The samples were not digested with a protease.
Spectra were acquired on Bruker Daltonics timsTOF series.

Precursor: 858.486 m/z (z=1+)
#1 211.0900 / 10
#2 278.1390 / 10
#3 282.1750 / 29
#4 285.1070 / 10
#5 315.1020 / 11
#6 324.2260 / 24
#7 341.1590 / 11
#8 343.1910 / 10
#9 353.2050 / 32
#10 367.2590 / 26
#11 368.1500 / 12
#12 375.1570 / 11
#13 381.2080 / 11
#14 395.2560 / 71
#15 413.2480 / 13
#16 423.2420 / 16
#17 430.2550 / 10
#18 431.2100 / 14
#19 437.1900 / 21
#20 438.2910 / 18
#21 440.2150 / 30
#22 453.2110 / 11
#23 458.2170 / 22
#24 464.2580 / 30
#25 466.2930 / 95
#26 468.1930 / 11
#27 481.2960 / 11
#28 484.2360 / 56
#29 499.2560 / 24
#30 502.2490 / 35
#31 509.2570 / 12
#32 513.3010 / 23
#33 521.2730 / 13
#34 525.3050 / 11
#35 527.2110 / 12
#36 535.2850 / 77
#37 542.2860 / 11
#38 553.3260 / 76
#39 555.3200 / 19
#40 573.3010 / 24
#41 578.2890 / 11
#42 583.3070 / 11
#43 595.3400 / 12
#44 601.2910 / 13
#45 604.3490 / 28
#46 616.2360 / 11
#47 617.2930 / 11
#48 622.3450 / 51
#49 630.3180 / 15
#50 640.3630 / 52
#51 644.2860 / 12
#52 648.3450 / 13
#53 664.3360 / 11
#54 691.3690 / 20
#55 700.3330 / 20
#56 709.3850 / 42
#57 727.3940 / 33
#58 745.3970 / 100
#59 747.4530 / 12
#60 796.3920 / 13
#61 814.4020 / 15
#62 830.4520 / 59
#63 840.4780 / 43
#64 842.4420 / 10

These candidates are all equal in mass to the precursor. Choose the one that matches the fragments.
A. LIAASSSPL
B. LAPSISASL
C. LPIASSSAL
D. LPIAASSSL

Candidate D. Matched fragment ions of the b and y series: 2 for A, 4 for B, 6 for C and 9 for D.

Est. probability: 0.99
Ions assigned: {"y8": 745.40, "b5": 466.29, "y6": 535.29, "b6": 553.33, "b4": 395.26, "b7": 640.36, "b7-H2O": 622.35, "prec-H2O": 840.48, "b8-H2O": 709.39, "b8": 727.39, "internal PIA": 282.18, "a4": 367.26, "b3": 324.23, "y7-H2O": 630.32, "y7": 648.35, "internal IAAS": 343.19}